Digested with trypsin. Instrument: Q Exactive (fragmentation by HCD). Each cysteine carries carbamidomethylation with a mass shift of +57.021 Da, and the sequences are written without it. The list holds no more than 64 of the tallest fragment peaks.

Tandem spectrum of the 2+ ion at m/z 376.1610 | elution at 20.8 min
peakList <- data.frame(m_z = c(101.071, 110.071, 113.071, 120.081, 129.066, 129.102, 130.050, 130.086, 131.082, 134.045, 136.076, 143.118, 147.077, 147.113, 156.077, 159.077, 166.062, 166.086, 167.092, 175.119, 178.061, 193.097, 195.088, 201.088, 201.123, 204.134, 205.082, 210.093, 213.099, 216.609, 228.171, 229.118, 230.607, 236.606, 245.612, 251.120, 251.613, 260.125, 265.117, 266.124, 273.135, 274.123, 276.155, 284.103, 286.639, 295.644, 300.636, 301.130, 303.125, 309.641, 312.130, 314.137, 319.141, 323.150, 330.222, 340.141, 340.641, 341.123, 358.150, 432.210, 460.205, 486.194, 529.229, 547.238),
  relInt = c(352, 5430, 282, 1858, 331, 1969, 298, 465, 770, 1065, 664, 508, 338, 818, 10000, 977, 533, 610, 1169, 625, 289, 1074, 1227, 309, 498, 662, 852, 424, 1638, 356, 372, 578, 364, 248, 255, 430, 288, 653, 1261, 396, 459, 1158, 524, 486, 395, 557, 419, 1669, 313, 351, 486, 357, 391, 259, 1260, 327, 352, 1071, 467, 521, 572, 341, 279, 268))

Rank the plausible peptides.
{"AGHGHSAD": "99%"}

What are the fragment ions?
{"134.045": "y(1)", "205.082": "y(2)", "486.194": "y(5)", "312.130": "y(6)++", "340.641": "y(7)++", "129.066": "b(2)", "266.124": "b(3)", "323.150": "b(4)", "460.205": "b(5)", "230.607": "b(5)++", "547.238": "b(6)", "274.123": "b(6)++", "309.641": "b(7)++", "303.125": "y(6)-H2O++", "529.229": "b(6)-H2O", "265.117": "b(6)-H2O++", "300.636": "b(7)-H2O++", "101.071": "a(2)", "432.210": "a(5)", "110.071": "H immonium"}

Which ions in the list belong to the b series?
b2, b3, b4, b5, b6 and b7.

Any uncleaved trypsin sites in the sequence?
No site was missed.

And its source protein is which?
Filaggrin (FLG, P20930), residues 668 to 675.